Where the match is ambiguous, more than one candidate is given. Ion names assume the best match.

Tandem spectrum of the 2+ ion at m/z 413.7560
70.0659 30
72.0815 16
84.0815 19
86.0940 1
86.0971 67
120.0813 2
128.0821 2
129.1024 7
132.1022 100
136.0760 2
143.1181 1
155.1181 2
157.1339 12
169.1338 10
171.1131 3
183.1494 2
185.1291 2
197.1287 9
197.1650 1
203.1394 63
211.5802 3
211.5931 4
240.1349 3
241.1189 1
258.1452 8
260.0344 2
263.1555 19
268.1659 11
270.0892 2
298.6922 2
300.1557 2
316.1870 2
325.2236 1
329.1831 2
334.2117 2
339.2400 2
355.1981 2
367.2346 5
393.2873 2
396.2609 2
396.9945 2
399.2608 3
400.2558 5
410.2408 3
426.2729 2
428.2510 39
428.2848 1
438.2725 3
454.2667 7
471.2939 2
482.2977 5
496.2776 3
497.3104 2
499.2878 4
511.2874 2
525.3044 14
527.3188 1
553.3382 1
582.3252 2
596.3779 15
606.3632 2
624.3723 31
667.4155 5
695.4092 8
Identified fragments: 132.1022 -> y1 +L, 203.1394 -> y2 +A, 399.2608 -> y4 +PV, 258.1452 -> b2 +KE, 428.2510 -> b4 +GL, 525.3044 -> b5 +P, 263.1555 -> b5^2+, 624.3723 -> b6 +V, 695.4092 -> b7 +A, 185.1291 -> y2-H2O, 240.1349 -> b2-H2O, 241.1189 -> b2-NH3, 410.2408 -> b4-H2O, 606.3632 -> b6-H2O, 400.2558 -> a4, 497.3104 -> a5, 596.3779 -> a6, 667.4155 -> a7, 143.1181 -> internal GL-CO, 169.1338 -> internal PV-CO, 171.1131 -> internal GL, 197.1287 -> internal PV, 268.1659 -> internal GLP, 300.1557 -> internal EGL, 367.2346 -> internal GLPV, 70.0659 -> imm(P), 72.0815 -> imm(V), 84.0815 -> imm(K-NH3), 86.0971 -> imm(L/I)
Candidate peptides: {"KEGLPVAL": "firm"}
Elemental formula: C38H67N9O11
Precursor error: +1.7 ppm
Share of listed intensity explained: 84%
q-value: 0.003
Protein's organism: Homo sapiens
Precursor neutral mass: 825.497 Da
Order not shown by the fragments: K1-E2, G3-L4

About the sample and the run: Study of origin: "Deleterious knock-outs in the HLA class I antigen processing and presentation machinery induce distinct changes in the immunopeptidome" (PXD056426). The sample was taken from Homo sapiens. Conditions of this sample: strain: HAP1; material: cultured cells; extract: HLA class I immunopeptides (W6/32 immunoprecipitation). Digestion enzyme: none used. MS instrument: Q Exactive HF | fragmentation: HCD.